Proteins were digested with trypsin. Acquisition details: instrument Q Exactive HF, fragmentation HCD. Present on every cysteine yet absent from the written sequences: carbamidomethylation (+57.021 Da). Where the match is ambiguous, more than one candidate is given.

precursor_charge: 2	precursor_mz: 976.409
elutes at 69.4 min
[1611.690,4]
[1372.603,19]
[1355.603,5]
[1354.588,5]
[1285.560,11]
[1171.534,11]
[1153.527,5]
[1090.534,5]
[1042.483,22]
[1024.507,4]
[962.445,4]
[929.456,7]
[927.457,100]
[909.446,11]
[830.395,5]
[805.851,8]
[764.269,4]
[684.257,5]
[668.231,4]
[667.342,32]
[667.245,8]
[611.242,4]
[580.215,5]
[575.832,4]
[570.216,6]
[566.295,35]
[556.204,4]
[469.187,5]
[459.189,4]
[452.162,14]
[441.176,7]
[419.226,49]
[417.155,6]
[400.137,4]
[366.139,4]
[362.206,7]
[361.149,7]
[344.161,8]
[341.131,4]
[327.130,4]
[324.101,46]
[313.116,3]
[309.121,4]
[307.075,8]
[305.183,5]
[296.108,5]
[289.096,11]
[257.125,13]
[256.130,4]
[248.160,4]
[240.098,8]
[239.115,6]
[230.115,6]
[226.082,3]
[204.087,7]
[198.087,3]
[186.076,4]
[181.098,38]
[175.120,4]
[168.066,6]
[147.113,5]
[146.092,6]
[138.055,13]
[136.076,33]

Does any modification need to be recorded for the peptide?
No.

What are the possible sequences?
YCQQSNEDPYTFGGGTK [99%]

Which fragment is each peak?
y1 147.113, y2 248.160, y3 305.183, y4 362.206, y5 419.226, y6 566.295, y7 667.342, y8 830.395, y9 927.457, y10 1042.483, y11 1171.534, y12 1285.560, y13 1372.603, b2 324.101, b3 452.162, b4 580.215, b5 667.245, y9-H2O 909.446, y11-H2O 1153.527, y13-H2O 1354.588, y15-NH3 1611.690, y15-H2O++ 805.851, b6-NH3 764.269, a2 296.108, internal QQ 257.125, internal CQ 289.096, internal CQQ 417.155, imm Y 136.076, y13-H2O isotope 1355.603

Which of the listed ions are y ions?
y1, y2, y3, y4, y5, y6, y7, y8, y9, y10, y11, y12 and y13.

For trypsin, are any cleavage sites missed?
None present.

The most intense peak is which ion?
m/z 927.457: y9, the last 9 residues (PYTFGGGTK), charge 1+.

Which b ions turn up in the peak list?
b2, b3, b4 and b5.